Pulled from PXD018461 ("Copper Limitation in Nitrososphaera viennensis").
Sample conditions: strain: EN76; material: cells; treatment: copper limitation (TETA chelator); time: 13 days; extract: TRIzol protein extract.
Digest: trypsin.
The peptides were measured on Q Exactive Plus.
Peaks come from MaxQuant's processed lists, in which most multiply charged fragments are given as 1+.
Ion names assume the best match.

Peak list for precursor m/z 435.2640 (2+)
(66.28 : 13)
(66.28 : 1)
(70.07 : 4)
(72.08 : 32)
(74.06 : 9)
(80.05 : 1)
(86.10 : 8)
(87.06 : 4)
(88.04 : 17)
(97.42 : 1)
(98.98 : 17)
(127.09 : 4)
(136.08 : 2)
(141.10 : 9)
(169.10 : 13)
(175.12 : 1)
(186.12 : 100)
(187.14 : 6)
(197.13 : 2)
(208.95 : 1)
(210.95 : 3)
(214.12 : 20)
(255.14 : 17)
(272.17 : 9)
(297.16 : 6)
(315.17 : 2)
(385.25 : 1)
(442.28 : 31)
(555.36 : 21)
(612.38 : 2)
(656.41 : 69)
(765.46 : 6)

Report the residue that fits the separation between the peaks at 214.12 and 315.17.
Difference 101.05, in line with threonine (T) (residue mass 101.05).

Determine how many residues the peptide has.
8 residues.

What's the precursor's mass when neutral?
Neutral mass: 868.513 Da; formula: (m/z − 1.00728) × 2.

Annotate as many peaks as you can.
y_1 (175.12) | y_2 (272.17) | y_3 (385.25) | y_4 (442.28) | y_5 (555.36) | y_6 (656.41) | b_2 (214.12) | b_3 (315.17) | y_2-NH3 (255.14) | b_3-H2O (297.16) | a_1 (87.06) | a_2 (186.12) | immonium P (70.07) | immonium V (72.08) | immonium T (74.06) | immonium L/I (86.10)

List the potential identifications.
NVTLGLPR
Chance of being right: 0.99
Competing matches: none close

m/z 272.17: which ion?
The peak at m/z 272.17 is y_2: the last 2 residues (PR), charge 1+.